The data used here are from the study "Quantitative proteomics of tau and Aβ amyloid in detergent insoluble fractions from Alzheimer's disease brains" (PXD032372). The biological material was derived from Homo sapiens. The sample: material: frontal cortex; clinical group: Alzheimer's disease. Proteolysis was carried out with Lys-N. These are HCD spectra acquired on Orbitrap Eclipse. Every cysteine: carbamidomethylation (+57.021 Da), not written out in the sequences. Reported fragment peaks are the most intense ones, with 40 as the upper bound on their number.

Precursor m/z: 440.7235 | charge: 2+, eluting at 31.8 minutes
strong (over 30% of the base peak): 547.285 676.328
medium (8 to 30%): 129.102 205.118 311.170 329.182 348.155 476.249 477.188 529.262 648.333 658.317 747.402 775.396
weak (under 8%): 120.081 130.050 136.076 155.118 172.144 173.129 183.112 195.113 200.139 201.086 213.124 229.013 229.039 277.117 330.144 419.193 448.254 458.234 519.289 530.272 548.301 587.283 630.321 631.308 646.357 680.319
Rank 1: KAEFAEVS
Confidence: very strong
PTMs: none | Formula: C39H61N9O14 | Calculated monoisotopic mass: 879.4338 Da | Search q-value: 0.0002 | Source protein: Albumin (ALB, P02768) | Position in protein: 249-256 | Organism: Homo sapiens
Assigned peaks: 120.081: imm. F | 172.144: a2 | 183.112: b2-NH3 | 200.139: b2 | 201.086: internal-AE | 205.118: y2 | 277.117: internal-EF | 311.170: b3-H2O | 329.182: b3 | 330.144: internal-AEF-H2O | 348.155: internal-AEF | 419.193: internal-AEFA | 448.254: a4 | 458.234: b4-H2O | 476.249: b4 | 519.289: a5 | 547.285: b5 | 648.333: a6 | 658.317: b6-H2O | 676.328: b6 | 747.402: a7 | 775.396: b7